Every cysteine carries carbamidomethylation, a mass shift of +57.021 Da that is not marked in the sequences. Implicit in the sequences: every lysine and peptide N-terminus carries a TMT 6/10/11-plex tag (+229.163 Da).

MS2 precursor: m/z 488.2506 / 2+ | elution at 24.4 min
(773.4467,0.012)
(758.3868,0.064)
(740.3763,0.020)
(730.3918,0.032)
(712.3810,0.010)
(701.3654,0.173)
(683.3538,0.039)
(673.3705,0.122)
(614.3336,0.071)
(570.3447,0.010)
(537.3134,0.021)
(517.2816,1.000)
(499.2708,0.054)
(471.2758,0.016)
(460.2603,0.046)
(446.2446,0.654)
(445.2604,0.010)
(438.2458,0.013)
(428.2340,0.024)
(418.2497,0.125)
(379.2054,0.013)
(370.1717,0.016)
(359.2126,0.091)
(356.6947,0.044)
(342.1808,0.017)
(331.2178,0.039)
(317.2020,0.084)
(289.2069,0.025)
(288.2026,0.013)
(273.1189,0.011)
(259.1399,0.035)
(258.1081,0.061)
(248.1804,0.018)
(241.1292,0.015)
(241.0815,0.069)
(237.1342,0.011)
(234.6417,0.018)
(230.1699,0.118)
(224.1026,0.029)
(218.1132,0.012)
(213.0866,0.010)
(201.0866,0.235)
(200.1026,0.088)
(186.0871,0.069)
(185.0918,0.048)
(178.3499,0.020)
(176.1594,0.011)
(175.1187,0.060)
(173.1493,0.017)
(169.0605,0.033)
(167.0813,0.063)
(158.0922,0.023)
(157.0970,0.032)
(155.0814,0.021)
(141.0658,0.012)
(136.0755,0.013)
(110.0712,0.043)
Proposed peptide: SEAPSGQA, 0.99
Mods: only the fixed ones
Formula: C37[13C]4H67N10[15N]O16
Monoisotopic mass: 974.4872 Da
Error: -0.5 ppm
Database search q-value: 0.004
Source protein: Dipeptidyl peptidase 3 (DPP3, Q9NY33)
Residues: 730-737
Order taken from the database: Q7-A8
Marked peaks:
* 157.10 = internal PS-CO
* 158.09 = internal GQ-CO
* 167.08 = internal PS-H2O
* 185.09 = internal PS
* 186.09 = internal GQ
* 200.10 = y2-H2O+
* 201.09 = y2-NH3+
* 218.11 = y2+
* 230.17 = tag ion
* 258.11 = y3-NH3+
* 273.12 = internal SGQ
* 289.21 = a1+
* 317.20 = b1+
* 370.17 = internal PSGQ
* 418.25 = a2+
* 428.23 = b2-H2O+
* 446.24 = b2+
* 499.27 = b3-H2O+
* 517.28 = b3+
* 614.33 = b4+
* 673.37 = a5+
* 683.35 = b5-H2O+
* 701.37 = b5+
* 730.39 = a6+
* 740.38 = b6-H2O+
* 758.39 = b6+

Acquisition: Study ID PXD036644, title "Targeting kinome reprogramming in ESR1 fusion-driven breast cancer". The study's record names Homo sapiens and Mus musculus. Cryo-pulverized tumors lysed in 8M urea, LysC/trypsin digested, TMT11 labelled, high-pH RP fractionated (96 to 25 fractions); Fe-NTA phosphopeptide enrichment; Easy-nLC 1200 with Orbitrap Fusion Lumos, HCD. Sample conditions: material: patient-derived xenograft tumor; clinical group: ER-positive breast cancer; fraction: 04. Digestion was done with trypsin. The fragments were produced by HCD.